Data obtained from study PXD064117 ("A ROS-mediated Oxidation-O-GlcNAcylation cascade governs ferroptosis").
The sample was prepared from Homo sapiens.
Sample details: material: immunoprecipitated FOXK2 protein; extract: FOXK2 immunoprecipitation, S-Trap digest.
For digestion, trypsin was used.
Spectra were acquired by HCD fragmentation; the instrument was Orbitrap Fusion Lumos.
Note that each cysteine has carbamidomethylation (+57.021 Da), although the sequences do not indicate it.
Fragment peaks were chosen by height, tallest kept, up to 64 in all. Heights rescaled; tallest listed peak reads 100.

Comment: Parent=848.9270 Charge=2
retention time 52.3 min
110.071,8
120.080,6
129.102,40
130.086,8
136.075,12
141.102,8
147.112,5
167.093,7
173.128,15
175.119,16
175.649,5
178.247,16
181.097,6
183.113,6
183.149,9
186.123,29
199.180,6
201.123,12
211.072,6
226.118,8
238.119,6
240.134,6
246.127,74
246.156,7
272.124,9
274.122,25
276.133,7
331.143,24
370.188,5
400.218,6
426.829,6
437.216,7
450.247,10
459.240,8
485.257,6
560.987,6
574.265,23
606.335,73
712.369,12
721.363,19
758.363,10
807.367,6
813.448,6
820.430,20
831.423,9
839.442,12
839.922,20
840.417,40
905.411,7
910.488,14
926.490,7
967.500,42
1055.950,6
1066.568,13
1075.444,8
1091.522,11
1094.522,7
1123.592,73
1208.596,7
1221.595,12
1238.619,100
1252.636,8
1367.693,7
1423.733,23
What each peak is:
- y1, 175.119
- y3, 450.247
- y5, 606.335
- y6, 721.363
- y7, 820.430
- y8, 967.500
- y9, 1066.568
- y10, 1123.592
- y11, 1238.619
- y13, 1423.733
- y13++, 712.369
- b2, 274.122
- b3, 331.143
- b4, 459.240
- b5, 574.265
- b10, 1091.522
- y11-NH3, 1221.595
- a2, 246.127
- precursor-H2O++, 839.922
- precursor-NH3++, 840.417
- internal-GK, 186.123
- internal-N(+0.98)GV, 272.124
- internal-FQ, 276.133
- internal-KN(+0.98)GV, 400.218
- Imm-F, 120.080
Call: CLGKN(+0.98)GVFVDGVFQR
Assignment confidence: 99%
Other candidates: none close
PTMs: deamidation on N5; Error: -0.5 ppm; Backbone bonds with an ion: 11 of 14; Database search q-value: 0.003; Protein's organism: Homo sapiens